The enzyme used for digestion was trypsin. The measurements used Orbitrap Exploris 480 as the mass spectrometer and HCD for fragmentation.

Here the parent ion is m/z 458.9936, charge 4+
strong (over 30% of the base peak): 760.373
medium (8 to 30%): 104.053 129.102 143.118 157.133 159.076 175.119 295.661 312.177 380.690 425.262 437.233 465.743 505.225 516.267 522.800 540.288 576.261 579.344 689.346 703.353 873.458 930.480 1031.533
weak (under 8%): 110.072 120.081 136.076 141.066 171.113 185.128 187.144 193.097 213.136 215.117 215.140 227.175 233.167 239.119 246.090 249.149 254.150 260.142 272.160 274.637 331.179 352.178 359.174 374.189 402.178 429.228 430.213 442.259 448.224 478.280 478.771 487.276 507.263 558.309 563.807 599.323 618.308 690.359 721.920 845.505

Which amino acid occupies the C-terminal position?
Arginine, symbol R.

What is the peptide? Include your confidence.
MKNMIALTGIGYDIHR
Certainty: 0.99

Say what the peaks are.
Imm-M = 104.053 | Imm-H = 110.072 | Imm-Y = 136.076 | int. TG-18 = 141.066 | int. GI-28 = 143.118 | int. IA-28 = 157.133 | int. TG = 159.076 | int. GI = 171.113 | y1 = 175.119 | int. IA = 185.128 | int. LT-28 = 187.144 | y3^2 = 213.136 | int. LT = 215.140 | int. NM = 246.090 | int. LTG-18 = 254.150 | b2 = 260.142 | int. LTG = 272.160 | y2 = 312.177 | y5^2 = 352.178 | int. NMI = 359.174 | b3 = 374.189 | y6^2 = 380.690 | y3 = 425.262 | int. NMIA = 430.213 | y7^2 = 437.233 | y8^2 = 465.743 | b4 = 505.225 | y9-18^2 = 507.263 | y9^2 = 516.267 | y4 = 540.288 | y10-18^2 = 563.807 | y11-18^2 = 599.323 | b5 = 618.308 | b6 = 689.346 | y5 = 703.353 | y6 = 760.373 | y7 = 873.458 | y8 = 930.480 | y9 = 1031.533

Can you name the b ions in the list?
b2, b3, b4, b5 and b6.